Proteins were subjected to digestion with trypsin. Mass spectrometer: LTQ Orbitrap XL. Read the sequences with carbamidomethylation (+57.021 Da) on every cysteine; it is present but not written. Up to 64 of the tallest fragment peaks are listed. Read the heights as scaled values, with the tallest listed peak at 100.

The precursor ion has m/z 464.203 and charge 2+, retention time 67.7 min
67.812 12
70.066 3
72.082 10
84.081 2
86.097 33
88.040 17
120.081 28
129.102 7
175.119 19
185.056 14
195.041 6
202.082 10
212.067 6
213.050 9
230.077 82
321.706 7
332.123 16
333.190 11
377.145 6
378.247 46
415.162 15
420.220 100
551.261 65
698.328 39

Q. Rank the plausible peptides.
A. DNFMSASR, secure, 99%

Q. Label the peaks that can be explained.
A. 88.040 -> a1; 120.081 -> imm(F); 175.119 -> y1; 202.082 -> a2; 212.067 -> b2-H2O; 213.050 -> b2-NH3; 230.077 -> b2; 333.190 -> y3; 377.145 -> b3; 420.220 -> y4; 551.261 -> y5; 698.328 -> y6

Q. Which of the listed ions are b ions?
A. b2 and b3.

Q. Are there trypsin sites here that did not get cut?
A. There are none.

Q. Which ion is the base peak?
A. At m/z 420.220: y4, corresponding to the last 4 residues (SASR), charge 1+.